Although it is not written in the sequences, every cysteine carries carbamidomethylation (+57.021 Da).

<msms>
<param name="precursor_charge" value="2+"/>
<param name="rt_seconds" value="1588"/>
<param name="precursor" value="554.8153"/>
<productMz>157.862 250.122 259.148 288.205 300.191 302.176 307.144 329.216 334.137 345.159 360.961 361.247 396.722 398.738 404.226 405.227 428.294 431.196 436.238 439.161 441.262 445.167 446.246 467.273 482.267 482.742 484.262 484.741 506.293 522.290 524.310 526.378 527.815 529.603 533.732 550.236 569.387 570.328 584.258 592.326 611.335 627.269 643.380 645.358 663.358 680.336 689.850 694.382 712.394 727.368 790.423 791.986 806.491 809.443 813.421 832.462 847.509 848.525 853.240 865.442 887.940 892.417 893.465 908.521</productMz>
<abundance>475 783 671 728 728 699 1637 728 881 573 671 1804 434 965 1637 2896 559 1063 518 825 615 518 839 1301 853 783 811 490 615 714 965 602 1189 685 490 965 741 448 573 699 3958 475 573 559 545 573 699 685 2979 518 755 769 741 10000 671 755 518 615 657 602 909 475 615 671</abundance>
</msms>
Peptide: LSVPTSYTLK, probability 99%
Molecular formula: C51H85N11O16 | Mass error: -1.4 ppm | Stretches of unproven order: L1-S2, T8-K10
Interpreted peaks: 300.191 b3, 361.247 y3, 405.227 y7^2, 446.246 y8-NH3^2, 506.293 y4-H2O, 524.310 y4, 611.335 y5, 694.382 y6-H2O, 712.394 y6, 809.443 y7, 908.521 y8

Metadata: Species: Ovis aries. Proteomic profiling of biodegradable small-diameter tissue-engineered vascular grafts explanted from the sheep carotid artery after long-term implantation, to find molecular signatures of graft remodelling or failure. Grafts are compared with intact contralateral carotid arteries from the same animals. The peptides result from digestion with trypsin. MS used: timsTOF Pro.